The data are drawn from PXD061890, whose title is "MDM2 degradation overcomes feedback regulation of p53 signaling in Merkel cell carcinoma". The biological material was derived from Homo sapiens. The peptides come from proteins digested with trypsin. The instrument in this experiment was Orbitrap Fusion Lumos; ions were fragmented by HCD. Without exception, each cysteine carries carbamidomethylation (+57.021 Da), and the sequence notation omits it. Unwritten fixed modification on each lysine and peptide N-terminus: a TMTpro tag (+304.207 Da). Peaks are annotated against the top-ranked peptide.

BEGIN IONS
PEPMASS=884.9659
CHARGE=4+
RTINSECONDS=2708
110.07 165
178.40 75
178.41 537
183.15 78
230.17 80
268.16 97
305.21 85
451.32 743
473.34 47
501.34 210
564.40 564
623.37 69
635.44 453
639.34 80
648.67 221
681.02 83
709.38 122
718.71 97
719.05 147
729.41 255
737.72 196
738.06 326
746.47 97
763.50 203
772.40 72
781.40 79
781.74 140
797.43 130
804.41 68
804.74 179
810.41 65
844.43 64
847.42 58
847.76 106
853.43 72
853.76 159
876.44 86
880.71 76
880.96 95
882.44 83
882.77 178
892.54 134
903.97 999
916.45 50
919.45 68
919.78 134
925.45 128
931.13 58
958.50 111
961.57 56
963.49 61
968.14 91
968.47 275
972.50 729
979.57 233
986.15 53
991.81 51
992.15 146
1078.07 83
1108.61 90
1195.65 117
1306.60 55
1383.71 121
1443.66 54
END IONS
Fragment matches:
110.07	imm H
268.16	int(PLG)
305.21	tag ion
451.32	y(1)
473.34	a(2)
501.34	b(2)
564.40	y(2)
623.37	b(8)++
635.44	y(3)
648.67	b(14)+++
681.02	b(15)+++
718.71	b(16)+++
719.05	b(16)+++ 13C
729.41	b(10)++
737.72	b(17)+++
738.06	b(17)+++ 13C
746.47	y(4)-NH3
763.50	y(4)
781.40	b(18)+++
781.74	b(18)+++ 13C
797.43	y(12)++
810.41	b(19)+++
853.43	b(20)+++
853.76	b(20)+++ 13C
880.71	precursor-NH3++++
880.96	precursor-NH3++++ 13C
882.44	b(21)+++
882.77	b(21)+++ 13C
892.54	y(5)
903.97	b(13)++
925.45	b(22)+++
961.57	b(6)
963.49	b(14)-H2O++
968.14	b(23)+++
968.47	b(23)+++ 13C
972.50	b(14)++
979.57	y(6)
991.81	b(24)+++
992.15	b(24)+++ 13C
1108.61	y(7)
1195.65	y(8)
1383.71	y(10)
Rank 1: PVPSYIQRPDYADHPLGMSESEQALK
Chance of being right: 99%
Mods: only the fixed ones; Monoisotopic mass: 3535.8266 Da; Error: +2.2 ppm; Share of listed intensity explained: 79%; Cleavages seen: 17 of 25; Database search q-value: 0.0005; Protein: Methionine aminopeptidase 1 (METAP1, P53582); Residues: 98-123; Neutral mass: 3535.834 Da; Order taken from the database: P1-V2, P3-I6, Q7-R8, P9-D10, Y11-D13